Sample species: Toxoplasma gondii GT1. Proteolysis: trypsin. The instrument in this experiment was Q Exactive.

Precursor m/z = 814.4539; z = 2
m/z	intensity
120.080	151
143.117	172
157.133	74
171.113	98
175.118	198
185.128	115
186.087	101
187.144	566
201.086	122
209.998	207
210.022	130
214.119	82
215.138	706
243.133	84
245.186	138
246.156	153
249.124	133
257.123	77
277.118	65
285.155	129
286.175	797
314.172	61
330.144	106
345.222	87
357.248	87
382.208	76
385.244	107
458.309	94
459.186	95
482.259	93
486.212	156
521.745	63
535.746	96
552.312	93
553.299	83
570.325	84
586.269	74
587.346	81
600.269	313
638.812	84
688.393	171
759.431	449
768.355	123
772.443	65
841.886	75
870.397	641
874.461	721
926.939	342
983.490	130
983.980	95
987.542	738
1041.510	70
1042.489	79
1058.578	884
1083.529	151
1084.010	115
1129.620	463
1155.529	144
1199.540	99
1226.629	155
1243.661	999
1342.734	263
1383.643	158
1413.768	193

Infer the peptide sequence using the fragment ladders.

At charge 2+, a precursor m/z of 814.4539 gives a neutral mass of 1626.893 Da.

y ladder as read from the C-terminus, with water plus a proton (19.018) as the base:
y1 175.118: +156.100 = R
y2 246.156: +71.038 = A
y3 345.222: +99.066 = V
y4 458.309: +113.087 = L/I
y5 587.346: +129.037 = E
y6 688.393: +101.047 = T
y7 759.431: +71.038 = A
y8 874.461: +115.030 = D
y9 987.542: +113.081 = L/I
y10 1058.578: +71.036 = A
y11 1129.620: +71.042 = A
y12 1243.661: +114.041 = N
y13 1342.734: +99.073 = V
y14 1413.768: +71.034 = A
Last y ion to MH+: 214.13 = a gap, perhaps L/I + T

From the N-terminus, the b series, with one proton (1.007) as its origin:
b2 215.138: +214.131 = a gap, perhaps L/I + T
b3 286.175: +71.037 = A
b4 385.244: +99.069 = V
b6 570.325: +185.081 = a gap, perhaps A + N, or G + Q

Partial sequence: <214.131>AVNAALDATELVAR. L is written for L/I.

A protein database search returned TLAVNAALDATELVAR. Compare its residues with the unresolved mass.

Gap 214.131 -> TL (214.132)
Total: 1626.894 Da calculated, 1626.893 Da from the precursor.

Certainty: 0.99
Identified fragments: int AV-CO = 143.117; int LA-CO = 157.133; int AV = 171.113; y1 = 175.118; int LA = 185.128; int NA = 186.087; a2 = 187.144; int VN = 214.119; b2 = 215.138; int EL = 243.133; y2 = 246.156; int NAA = 257.123; int AVN = 285.155; b3 = 286.175; y3 = 345.222; a4 = 357.248; b4 = 385.244; y4 = 458.309; b5-NH3 = 482.259; b6-H2O = 552.312; b6-NH3 = 553.299; b6 = 570.325; y5 = 587.346; y6 = 688.393; y7 = 759.431; y8 = 874.461; y9 = 987.542; y10 = 1058.578; y11 = 1129.620; y12-NH3 = 1226.629; y12 = 1243.661; y13 = 1342.734; y14 = 1413.768